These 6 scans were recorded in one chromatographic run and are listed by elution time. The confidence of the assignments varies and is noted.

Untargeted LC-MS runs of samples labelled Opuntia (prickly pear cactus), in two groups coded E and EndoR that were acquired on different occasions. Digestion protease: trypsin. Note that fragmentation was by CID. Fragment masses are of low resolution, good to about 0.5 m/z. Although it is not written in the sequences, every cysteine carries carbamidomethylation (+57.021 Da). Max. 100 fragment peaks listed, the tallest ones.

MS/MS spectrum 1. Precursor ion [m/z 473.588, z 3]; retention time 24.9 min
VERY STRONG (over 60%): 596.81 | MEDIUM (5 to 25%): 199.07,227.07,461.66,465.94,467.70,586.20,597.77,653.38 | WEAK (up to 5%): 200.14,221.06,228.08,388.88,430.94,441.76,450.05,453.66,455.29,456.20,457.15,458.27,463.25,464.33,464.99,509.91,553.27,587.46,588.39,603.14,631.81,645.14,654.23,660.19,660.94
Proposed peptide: no reliable match
Neutral mass: 1417.742 Da

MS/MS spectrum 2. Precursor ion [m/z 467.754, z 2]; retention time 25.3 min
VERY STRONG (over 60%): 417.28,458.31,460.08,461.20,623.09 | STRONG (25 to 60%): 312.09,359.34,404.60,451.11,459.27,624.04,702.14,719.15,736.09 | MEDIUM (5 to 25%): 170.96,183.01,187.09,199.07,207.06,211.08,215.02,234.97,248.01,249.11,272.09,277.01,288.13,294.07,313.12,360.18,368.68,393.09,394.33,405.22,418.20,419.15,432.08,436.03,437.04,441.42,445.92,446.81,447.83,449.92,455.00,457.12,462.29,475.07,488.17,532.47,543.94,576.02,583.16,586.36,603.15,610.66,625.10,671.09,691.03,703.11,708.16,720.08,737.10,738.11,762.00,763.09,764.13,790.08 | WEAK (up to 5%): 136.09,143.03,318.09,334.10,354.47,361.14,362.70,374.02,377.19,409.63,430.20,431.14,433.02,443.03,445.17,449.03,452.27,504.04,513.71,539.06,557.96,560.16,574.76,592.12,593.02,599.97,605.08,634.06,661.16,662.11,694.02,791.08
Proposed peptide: TPIYTSPR - 90%
Molecular formula: C42H67N11O13
Neutral mass: 933.493 Da
Peaks accounted for:
| m/z | ion |
|---|---|
| 136.09 | imm. Y |
| 170.96 | a2 |
| 199.07 | b2 |
| 272.09 | y2 |
| 294.07 | b3-H2O |
| 312.09 | b3 |
| 359.34 | y3 |
| 368.68 | y6(2+) |
| 417.28 | y7(2+) |
| 457.12 | b4-H2O |
| 458.31 | parent-H2O(2+) |
| 460.08 | y4 |
| 475.07 | b4 |
| 623.09 | y5 |
| 624.04 | y5 13C |
| 736.09 | y6 |
| 737.10 | y6 13C |

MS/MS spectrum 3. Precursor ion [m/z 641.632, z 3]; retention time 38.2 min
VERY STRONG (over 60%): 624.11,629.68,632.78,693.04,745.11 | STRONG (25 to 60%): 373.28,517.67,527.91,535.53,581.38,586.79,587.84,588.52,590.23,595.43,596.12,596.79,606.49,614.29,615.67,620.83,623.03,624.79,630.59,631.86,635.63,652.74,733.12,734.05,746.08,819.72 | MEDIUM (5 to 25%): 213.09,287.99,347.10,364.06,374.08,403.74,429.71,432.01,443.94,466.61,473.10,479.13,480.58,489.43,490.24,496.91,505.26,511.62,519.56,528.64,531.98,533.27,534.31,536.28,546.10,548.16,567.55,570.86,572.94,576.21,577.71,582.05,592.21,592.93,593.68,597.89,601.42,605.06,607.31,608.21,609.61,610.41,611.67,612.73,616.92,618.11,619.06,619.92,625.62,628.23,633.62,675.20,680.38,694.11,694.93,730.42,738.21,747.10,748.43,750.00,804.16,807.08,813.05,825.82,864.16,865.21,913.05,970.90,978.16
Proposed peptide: no confident match
Neutral mass: 1921.874 Da

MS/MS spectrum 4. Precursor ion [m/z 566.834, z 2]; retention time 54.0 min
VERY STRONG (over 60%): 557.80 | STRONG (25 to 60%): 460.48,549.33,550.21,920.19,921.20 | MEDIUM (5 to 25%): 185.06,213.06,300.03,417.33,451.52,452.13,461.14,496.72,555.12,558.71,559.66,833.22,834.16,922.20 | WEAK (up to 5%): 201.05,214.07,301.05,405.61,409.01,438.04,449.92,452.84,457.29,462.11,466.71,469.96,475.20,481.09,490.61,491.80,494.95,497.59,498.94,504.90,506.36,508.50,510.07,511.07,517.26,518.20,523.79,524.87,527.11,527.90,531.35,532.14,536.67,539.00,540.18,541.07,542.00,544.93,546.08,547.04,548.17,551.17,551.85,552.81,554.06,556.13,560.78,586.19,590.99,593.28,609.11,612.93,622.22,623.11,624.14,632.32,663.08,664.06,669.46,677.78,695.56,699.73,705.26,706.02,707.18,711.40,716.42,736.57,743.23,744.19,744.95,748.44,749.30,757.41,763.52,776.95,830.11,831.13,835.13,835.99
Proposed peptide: VLSPLVDVYK - 65%
Neutral mass: 1131.653 Da
Peaks accounted for:
| m/z | ion |
|---|---|
| 185.06 | a2 |
| 213.06 | b2 |
| 300.03 | b3 |
| 451.52 | y8-H2O(2+) |
| 460.48 | y8(2+) |
| 517.26 | y9(2+) |
| 557.80 | parent-H2O(2+) |
| 833.22 | y7 |
| 834.16 | y7 13C |
| 920.19 | y8 |
| 921.20 | y8 13C |

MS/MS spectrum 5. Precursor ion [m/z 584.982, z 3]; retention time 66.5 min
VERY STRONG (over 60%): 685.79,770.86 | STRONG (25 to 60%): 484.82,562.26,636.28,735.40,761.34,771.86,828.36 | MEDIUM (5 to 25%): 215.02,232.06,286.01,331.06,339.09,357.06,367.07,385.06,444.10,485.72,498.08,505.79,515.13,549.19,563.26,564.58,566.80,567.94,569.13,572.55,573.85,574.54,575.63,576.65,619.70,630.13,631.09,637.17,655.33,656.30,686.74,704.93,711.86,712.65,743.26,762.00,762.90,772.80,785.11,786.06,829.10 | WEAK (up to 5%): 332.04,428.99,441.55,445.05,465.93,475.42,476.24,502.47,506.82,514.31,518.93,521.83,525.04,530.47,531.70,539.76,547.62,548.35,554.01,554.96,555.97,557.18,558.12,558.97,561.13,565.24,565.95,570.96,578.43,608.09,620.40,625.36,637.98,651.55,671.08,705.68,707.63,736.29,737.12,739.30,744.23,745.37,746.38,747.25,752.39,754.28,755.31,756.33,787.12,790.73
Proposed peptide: YHLELEPQLDALVGR - 90%
Molecular formula: C79H125N21O24
Neutral mass: 1751.924 Da
Peaks accounted for:
| m/z | ion |
|---|---|
| 215.02 | y2-NH3 |
| 232.06 | y2 |
| 331.06 | y3 |
| 444.10 | y4 |
| 484.82 | y9(2+) |
| 498.08 | y5-NH3 |
| 505.79 | b8(2+) |
| 562.26 | b9(2+) |
| 630.13 | y6 |
| 631.09 | y6 13C |
| 655.33 | b11(2+) |
| 711.86 | b12(2+) |
| 743.26 | y7 |
| 761.34 | b13(2+) |
| 785.11 | b6 |
| 786.06 | b6 13C |

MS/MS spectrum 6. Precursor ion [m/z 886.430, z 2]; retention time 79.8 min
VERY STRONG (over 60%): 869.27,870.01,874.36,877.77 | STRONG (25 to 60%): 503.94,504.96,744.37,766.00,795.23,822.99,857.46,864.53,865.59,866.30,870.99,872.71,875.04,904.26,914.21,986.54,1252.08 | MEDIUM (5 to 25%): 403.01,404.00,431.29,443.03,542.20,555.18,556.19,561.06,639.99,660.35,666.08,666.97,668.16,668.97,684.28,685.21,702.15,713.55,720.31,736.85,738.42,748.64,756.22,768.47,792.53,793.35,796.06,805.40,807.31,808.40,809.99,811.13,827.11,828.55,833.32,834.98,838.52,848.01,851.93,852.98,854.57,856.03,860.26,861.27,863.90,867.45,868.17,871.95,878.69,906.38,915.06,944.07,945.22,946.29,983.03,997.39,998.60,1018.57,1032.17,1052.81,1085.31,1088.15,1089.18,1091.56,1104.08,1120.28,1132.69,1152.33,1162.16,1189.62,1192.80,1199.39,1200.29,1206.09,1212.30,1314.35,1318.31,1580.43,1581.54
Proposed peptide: none found
Neutral mass: 1770.845 Da